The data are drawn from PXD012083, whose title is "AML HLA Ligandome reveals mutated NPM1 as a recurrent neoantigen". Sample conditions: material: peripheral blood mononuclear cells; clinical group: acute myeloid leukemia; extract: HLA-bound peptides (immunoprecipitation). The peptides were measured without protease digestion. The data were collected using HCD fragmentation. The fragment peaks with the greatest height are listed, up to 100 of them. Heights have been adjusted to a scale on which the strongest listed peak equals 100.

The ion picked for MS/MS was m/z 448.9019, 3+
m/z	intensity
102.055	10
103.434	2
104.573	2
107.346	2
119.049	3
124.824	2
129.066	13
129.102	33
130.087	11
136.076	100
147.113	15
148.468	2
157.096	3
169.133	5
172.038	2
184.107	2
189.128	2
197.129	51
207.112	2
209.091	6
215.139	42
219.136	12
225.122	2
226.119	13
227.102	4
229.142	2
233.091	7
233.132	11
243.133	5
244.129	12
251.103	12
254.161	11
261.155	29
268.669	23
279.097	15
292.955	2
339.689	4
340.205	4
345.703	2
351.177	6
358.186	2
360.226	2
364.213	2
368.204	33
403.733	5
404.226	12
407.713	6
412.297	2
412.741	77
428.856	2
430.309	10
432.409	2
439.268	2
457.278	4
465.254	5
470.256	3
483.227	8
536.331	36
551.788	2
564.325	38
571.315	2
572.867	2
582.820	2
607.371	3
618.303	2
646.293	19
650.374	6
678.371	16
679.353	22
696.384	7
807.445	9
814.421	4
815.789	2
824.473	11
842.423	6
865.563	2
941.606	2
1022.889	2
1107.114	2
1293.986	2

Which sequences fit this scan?
EIYDPRNPVNK
Probability: 99%

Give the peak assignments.
147.113 [y_1]; 261.155 [y_2]; 360.226 [y_3]; 457.278 [y_4]; 229.142 [y_4^2]; 571.315 [y_5]; 364.213 [y_6^2]; 824.473 [y_7]; 412.741 [y_7^2]; 470.256 [y_8^2]; 551.788 [y_9^2]; 243.133 [b_2]; 129.102 [y_1-H2O]; 130.087 [y_1-NH3]; 244.129 [y_2-NH3]; 439.268 [y_4-H2O]; 807.445 [y_7-NH3]; 404.226 [y_7-NH3^2]; 225.122 [b_2-H2O]; 102.055 [a_1]; 215.139 [a_2]; 169.133 [internal-PV-CO]; 197.129 [internal-PV]; 251.103 [internal-YD-CO]; 254.161 [internal-PR]; 279.097 [internal-YD]; 368.204 [internal-PRN]; 465.254 [internal-PRNP]; 564.325 [internal-PRNPV]; 678.371 [internal-PRNPVN]; 136.076 [Y immonium]

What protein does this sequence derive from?
Spliceosome-associated protein CWC27 homolog (CWC27, Q6UX04), residues 445 to 455.

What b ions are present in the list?
b2.

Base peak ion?
The ion at m/z 136.076 is Y immonium, corresponding to the immonium ion of tyrosine.

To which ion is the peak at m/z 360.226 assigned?
Ion: y_3. m/z: 360.226. Corresponds to the last 3 residues (VNK), charge 1+.